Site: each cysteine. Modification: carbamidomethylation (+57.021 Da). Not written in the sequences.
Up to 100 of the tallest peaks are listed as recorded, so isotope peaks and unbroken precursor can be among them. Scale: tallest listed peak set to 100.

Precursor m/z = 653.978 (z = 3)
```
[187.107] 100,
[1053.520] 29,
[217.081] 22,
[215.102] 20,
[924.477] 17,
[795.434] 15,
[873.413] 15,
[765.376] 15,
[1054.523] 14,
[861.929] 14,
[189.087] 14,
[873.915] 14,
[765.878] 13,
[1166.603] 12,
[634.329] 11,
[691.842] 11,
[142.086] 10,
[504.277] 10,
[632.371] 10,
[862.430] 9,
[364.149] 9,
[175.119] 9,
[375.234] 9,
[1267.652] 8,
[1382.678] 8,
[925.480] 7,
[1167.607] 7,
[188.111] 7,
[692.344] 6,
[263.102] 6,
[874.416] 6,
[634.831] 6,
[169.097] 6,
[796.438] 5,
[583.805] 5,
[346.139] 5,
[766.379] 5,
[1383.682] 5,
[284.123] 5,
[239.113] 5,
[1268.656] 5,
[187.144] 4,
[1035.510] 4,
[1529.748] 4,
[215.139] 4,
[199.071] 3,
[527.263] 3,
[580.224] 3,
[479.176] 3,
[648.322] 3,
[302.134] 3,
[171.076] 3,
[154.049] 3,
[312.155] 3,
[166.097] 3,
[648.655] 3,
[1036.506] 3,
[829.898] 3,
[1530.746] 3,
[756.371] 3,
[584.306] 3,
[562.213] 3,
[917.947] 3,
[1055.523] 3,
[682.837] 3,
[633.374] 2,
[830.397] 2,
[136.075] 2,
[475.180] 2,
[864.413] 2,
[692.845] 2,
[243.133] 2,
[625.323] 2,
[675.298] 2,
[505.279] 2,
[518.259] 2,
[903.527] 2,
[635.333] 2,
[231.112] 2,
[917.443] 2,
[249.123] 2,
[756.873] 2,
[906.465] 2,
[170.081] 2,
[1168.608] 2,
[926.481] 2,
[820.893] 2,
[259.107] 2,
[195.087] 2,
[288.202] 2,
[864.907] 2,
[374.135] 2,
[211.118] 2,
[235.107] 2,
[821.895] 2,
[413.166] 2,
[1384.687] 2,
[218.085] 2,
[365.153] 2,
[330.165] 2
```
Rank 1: DVSEFDTLEEYKESIR
Confidence: secure, 99%
Mods: none
Share of listed intensity explained: 86%
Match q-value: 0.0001
Stretches of unproven order: D1-V2
What each peak is: y1 = 175.119; y2 = 288.202; y3 = 375.234; y4 = 504.277; y5 = 632.371; y6 = 795.434; y7 = 924.477; y8 = 1053.520; y8 2+ = 527.263; y9 = 1166.603; y9 2+ = 583.805; y10 = 1267.652; y10 2+ = 634.329; y11 = 1382.678; y11 2+ = 691.842; y12 = 1529.748; y12 2+ = 765.376; y13 2+ = 829.898; y14 2+ = 873.413; b2 = 215.102; b3 = 302.134; y7-H2O = 906.465; y8-H2O = 1035.510; y8-H2O 2+ = 518.259; y10-H2O 2+ = 625.323; y11-H2O 2+ = 682.837; y12-H2O 2+ = 756.371; y13-H2O 2+ = 820.893; y14-H2O 2+ = 864.413; b3-H2O = 284.123; b4-H2O = 413.166; a2 = 187.107; internal-TL-CO = 187.144; internal-SE-CO = 189.087; internal-SE-H2O = 199.071; internal-TL = 215.139; internal-SE = 217.081; internal-FD-CO = 235.107; internal-LE = 243.133; internal-FD = 263.102; internal-DTL-H2O = 312.155; internal-DTL = 330.165; internal-SEF-H2O = 346.139; internal-SEF = 364.149; internal-SEFD = 479.176; imm Y = 136.075; a2 isotope = 188.111; internal-SE isotope = 218.085; internal-SEF isotope = 365.153; y4 isotope = 505.279; y9 2+ isotope = 584.306; y5 isotope = 633.374; y10 2+ isotope = 634.831; y10 2+ 2nd isotope = 635.333; y11 2+ isotope = 692.344; y11 2+ 2nd isotope = 692.845; y12-H2O 2+ isotope = 756.873; y12 2+ isotope = 765.878; y12 2+ 2nd isotope = 766.379; y6 isotope = 796.438; y13 2+ isotope = 830.397; y14-H2O 2+ isotope = 864.907; y14 2+ isotope = 873.915; y14 2+ 2nd isotope = 874.416; y7 isotope = 925.480; y7 2nd isotope = 926.481; y8-H2O isotope = 1036.506; y8 isotope = 1054.523; y8 2nd isotope = 1055.523; y9 isotope = 1167.607; y9 2nd isotope = 1168.608; y10 isotope = 1268.656; y11 isotope = 1383.682; y11 2nd isotope = 1384.687; y12 isotope = 1530.746

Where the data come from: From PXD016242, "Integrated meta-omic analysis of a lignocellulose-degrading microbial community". Sample details: organism: SEM1b microbial consortium (Ruminiclostridium thermocellum, Coprothermobacter proteolyticus, Methanothermobacter thermautotrophicus and others); material: cells from culture; medium: spruce cellulose medium; time: 18 h. Proteolytic enzyme: trypsin. Spectra were recorded on Q Exactive using HCD fragmentation.